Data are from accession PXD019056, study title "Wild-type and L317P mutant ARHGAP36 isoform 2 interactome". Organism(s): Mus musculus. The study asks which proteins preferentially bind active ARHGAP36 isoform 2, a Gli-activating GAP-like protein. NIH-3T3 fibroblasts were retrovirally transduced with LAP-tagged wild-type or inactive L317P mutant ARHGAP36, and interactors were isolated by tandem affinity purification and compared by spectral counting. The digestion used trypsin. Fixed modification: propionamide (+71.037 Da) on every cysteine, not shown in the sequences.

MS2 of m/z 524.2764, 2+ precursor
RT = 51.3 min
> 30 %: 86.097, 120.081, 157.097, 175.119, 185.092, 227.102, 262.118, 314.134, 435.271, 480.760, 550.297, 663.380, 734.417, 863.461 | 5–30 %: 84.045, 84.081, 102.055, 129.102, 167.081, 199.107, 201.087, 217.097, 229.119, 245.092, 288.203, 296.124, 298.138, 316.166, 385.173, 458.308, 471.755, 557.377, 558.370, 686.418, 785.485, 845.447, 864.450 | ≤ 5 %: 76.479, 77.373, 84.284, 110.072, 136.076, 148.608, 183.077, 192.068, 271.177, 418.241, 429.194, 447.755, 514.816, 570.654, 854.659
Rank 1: SPEALDFIR
Match probability: 99%
PTMs: none; Formula: C47H74N12O15; Explained intensity: 83%; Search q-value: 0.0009; From protein: Rho GTPase-activating protein 36 (Arhgap36, B1AUC7); Location: 432-440; Organism: Mus musculus; Neutral mass: 1046.538 Da; Stretches of unproven order: none
Matched peaks:
84.045,immonium E-H2O
86.097,immonium L/I
102.055,immonium E
120.081,immonium F
157.097,a2
167.081,b2-H2O
175.119,y1
183.077,int(EA-H2O)
185.092,b2
199.107,int(PE-CO)
201.087,int(EA)
227.102,int(PE)
229.119,int(LD)
271.177,y2-NH3
288.203,y2
296.124,b3-H2O
298.138,int(PEA)
314.134,b3
385.173,b4
418.241,y3-NH3
429.194,int(EALD)
435.271,y3
471.755,y8-H2O++
480.760,y8++
550.297,y4
663.380,y5
734.417,y6
845.447,y7-H2O
863.461,y7